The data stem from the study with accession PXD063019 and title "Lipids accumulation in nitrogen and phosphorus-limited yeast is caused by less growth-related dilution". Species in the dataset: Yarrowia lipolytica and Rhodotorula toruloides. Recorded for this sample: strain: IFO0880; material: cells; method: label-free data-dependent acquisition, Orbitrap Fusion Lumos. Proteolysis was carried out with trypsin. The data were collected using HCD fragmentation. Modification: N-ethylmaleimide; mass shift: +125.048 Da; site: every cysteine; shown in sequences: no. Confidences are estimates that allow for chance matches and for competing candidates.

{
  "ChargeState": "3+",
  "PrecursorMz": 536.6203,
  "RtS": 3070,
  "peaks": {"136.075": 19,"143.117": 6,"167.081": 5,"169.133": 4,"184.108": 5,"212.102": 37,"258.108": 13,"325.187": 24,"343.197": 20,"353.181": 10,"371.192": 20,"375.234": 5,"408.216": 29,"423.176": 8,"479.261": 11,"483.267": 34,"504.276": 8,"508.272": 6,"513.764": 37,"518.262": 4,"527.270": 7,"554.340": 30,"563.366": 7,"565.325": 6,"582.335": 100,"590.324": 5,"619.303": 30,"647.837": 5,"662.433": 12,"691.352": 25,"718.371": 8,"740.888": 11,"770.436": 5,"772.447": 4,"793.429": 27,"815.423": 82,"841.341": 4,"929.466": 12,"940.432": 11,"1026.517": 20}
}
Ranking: {"RAPSAVPNPVDELSR": 0.99}
Modified residues: none
Formula: C68H114N22O23
Theoretical neutral mass: 1606.8427 Da
Backbone bonds with an ion: 8 of 14
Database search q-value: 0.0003
Observed mass: 1606.839 Da
Fragment matches: 582.335: b6 | 815.423: y7 | 513.764: y9^2 | 212.102: int(PN) | 483.267: b5 | 619.303: y5 | 554.340: a6 | 408.216: y7^2 | 793.429: b8 | 1026.517: y9 | 929.466: y8 | 504.276: y4 | 718.371: y6 | 184.108: int(PN-28) | 375.234: y3